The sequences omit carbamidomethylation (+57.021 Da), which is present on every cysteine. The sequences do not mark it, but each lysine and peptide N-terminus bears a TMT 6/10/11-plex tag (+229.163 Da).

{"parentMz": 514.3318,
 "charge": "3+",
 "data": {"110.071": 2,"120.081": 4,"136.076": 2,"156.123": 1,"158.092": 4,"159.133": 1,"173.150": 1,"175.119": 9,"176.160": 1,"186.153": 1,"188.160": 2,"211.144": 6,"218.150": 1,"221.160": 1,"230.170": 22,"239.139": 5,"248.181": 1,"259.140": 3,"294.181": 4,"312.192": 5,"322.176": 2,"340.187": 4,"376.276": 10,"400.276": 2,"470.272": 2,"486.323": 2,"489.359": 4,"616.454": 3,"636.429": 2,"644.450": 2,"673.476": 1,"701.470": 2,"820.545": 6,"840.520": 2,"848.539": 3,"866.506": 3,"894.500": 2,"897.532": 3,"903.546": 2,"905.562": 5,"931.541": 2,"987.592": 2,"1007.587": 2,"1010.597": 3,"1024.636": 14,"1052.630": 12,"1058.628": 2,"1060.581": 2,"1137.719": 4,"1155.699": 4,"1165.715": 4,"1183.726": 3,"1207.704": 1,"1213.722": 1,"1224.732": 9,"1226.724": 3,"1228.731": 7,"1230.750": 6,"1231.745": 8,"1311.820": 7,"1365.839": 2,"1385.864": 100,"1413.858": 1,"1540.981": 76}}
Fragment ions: 376.28 is y1, 489.36 is y2, 636.43 is y3, 840.52 is y5, 897.53 is y6, 644.45 is b2, 701.47 is b3, 848.54 is b4, 905.56 is b5, 1052.63 is b6, 1165.72 is b7, 616.45 is a2, 673.48 is a3, 820.55 is a4, 1024.64 is a6, 1137.72 is a7, 1540.98 is precursor, 120.08 is imm. F, 230.17 is whole tag
What it could be:
  GKGFGFIK (confidence 90%)
Formula: C66[13C]12H124N13[15N]3O15 | Theoretical neutral mass: 1539.9746 Da | Precursor mass error: -0.6 ppm | Matched intensity: 43% | Cleavages seen: 6 of 7 | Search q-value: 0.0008 | Source protein: Splicing factor, proline- and glutamine-rich (SFPQ, P23246) | Residues: 331-338 | Neutral mass: 1539.974 Da

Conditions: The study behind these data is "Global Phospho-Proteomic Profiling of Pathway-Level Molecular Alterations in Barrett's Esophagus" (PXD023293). Sample organism: Homo sapiens. Sample details: material: esophageal biopsy; multiplexed: Barrett's esophagus, paired adjacent normal and non-Barrett's control biopsies. Peptides were produced with trypsin as the protease. Instrument = Q Exactive HF-X. Where isotope peaks gave a fragment's charge, it was converted to its singly charged m/z.